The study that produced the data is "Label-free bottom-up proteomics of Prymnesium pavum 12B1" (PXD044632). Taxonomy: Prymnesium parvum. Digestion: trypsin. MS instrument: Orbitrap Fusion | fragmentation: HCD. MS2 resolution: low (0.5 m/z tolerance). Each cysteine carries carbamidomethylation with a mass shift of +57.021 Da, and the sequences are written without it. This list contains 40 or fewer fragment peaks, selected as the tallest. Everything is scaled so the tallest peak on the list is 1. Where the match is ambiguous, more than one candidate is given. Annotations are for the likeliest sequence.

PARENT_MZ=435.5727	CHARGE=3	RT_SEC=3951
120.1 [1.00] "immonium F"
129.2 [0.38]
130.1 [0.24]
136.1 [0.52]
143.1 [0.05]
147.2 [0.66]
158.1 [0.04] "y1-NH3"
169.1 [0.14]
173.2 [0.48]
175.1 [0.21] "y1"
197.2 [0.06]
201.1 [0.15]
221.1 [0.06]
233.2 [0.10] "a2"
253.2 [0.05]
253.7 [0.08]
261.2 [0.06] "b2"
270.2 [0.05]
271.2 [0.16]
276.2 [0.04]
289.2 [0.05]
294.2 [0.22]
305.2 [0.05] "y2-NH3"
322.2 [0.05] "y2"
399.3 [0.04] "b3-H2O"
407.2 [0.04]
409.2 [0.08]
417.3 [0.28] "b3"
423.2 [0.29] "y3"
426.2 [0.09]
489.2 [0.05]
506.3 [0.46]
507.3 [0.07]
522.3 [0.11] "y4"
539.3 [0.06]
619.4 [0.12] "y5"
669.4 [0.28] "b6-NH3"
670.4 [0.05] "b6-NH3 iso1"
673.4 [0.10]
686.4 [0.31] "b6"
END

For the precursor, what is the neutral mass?
The calculation (m/z − 1.00728) × 3 returns 1303.696 Da.

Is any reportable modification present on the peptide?
No, nothing to report.

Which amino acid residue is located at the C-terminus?
Arginine, symbol R.

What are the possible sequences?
{"FIRPGDPVTFR": "confident, 99%"}

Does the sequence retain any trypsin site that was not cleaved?
Zero missed sites.

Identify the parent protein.
Uncharacterized protein (AB1Y20_013583, A0AB34IFI7), residues 5056 to 5066.